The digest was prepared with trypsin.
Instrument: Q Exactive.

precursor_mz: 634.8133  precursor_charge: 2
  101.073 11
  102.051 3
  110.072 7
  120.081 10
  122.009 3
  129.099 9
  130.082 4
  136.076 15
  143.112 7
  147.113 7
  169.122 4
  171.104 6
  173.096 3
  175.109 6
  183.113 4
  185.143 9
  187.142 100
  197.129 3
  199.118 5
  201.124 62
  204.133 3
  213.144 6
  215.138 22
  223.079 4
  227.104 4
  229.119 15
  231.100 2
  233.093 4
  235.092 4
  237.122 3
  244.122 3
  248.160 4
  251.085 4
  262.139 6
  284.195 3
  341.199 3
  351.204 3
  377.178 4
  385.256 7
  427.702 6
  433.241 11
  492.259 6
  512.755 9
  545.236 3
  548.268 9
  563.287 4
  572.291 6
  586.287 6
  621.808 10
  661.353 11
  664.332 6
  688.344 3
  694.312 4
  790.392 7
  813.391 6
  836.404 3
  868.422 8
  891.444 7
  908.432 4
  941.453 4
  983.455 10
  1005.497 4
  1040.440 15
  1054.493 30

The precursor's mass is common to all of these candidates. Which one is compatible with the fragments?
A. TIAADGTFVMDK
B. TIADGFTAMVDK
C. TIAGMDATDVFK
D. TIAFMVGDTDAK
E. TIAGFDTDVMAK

B
How many b and y ions does each candidate match? 5 for A, 9 for B, 4 for C, 5 for D and 6 for E.

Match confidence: 0.99
Peak assignments:
ion	m/z
y1	147.113
y2	262.139
y5	563.287
y6	664.332
y8	868.422
y9	983.455
y10	1054.493
b2	215.138
b9	908.432
b2-18	197.129
b7-18	688.344
a2	187.142
imm. F	120.081
Probably co-isolated: DIC[+45.9877]TEIDGQTK (2+), giving b2 229.119, y2 248.160, y4 433.241, y5 548.268, y6 661.353, y7 790.392, y8 891.444, y9 1040.440